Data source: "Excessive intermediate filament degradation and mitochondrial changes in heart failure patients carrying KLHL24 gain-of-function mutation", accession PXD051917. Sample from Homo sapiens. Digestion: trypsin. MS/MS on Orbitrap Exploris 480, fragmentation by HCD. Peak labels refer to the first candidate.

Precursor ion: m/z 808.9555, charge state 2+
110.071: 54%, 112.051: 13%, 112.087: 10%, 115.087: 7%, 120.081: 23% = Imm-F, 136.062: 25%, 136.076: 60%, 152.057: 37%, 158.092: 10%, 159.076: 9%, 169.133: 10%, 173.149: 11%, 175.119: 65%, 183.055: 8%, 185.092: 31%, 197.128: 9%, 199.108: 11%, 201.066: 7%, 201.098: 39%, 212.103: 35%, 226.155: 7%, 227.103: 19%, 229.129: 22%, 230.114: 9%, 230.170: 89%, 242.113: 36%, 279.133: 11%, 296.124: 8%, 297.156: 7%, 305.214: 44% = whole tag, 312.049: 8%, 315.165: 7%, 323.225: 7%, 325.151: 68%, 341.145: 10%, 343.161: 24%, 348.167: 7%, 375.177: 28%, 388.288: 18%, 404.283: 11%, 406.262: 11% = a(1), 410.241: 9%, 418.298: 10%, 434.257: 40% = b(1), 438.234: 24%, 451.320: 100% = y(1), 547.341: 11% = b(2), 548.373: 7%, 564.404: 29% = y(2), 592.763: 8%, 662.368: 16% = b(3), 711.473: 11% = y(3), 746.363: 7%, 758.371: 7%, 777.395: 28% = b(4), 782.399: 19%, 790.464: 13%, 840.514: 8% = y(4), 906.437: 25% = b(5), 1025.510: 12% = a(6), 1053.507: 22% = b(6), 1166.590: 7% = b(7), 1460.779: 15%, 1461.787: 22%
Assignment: [TMTpro]-EIDDEFIK[TMTpro]
Confidence in the match: secure, 99%
Modified residues: a TMTpro tag on the N-terminus and a TMTpro tag on K8
Error: +0.6 ppm
Share of listed intensity explained: 28%
From protein: Atlastin-1 (ATL1, Q8WXF7)
Taxon: Homo sapiens
Observed mass: 1615.896 Da
Stretches of unproven order: none